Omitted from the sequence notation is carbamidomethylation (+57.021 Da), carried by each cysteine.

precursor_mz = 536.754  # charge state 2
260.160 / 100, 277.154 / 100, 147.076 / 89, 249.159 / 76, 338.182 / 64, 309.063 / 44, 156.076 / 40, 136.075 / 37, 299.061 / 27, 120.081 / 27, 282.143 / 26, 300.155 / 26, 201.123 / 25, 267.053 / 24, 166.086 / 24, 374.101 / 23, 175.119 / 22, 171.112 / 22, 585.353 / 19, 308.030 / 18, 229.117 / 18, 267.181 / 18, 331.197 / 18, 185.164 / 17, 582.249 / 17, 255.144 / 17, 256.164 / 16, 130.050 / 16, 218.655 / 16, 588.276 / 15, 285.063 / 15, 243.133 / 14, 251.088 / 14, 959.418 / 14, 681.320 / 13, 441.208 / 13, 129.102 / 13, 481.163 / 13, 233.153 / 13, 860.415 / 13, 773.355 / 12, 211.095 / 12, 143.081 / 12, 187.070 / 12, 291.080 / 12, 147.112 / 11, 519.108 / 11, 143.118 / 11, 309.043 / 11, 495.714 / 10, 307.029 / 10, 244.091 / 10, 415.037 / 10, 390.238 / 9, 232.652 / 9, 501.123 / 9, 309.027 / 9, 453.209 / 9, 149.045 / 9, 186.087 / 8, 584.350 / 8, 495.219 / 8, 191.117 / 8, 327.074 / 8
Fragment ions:
y1 +H: 156.076
y2 +V: 255.144
y4 +GE: 441.208
y5 +F: 588.276
y7 +GQ: 773.355
y9 +GE: 959.418
b2 +LG: 171.112
b3 +E: 300.155
b3-H2O: 282.143
a2: 143.118
imm F: 120.081
First choice: LGEGQFGEVH, 0.99
PTMs: none; Cleavages seen: 7 of 9; Specificity: one end was not made by the enzyme

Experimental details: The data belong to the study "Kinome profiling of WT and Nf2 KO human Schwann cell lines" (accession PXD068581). The sample was sourced from Homo sapiens. Digestion protease: trypsin. Instrument and fragmentation method: Q Exactive HF, HCD.